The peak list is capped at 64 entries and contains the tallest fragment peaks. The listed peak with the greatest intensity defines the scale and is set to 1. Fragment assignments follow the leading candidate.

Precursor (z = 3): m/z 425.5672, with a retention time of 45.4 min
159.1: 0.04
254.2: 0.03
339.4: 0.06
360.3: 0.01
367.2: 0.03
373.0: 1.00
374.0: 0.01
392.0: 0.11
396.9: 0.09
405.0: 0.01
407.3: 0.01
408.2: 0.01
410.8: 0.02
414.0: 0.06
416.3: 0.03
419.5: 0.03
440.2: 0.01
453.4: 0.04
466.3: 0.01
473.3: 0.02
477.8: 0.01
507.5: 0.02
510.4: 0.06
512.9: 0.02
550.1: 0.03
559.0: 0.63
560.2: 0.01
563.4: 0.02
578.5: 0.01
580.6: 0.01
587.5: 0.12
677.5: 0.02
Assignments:
373.0: y10 3+
559.0: y10 2+
587.5: y11 2+
392.0: y11 3+
396.9: y7 2+
339.4: y6 2+
510.4: y9 2+
453.4: y8 2+
159.1: b2
254.2: y4 2+
677.5: y6
507.5: y4
Potential peptides:
1) TGPNLN[Deamidated]GLFGRK (firm, 98%)
Elemental formula: C56H91N17O17
Bond coverage: 7 of 11
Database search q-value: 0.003
Order not shown by the fragments: G7-L8, F9-K12

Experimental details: Derived from Magallana gigas. Sample conditions: material: gill mitochondria. Protein cleavage by trypsin. Precursors were fragmented using CID. Low-resolution MS/MS; allow 0.5 m/z on fragment masses.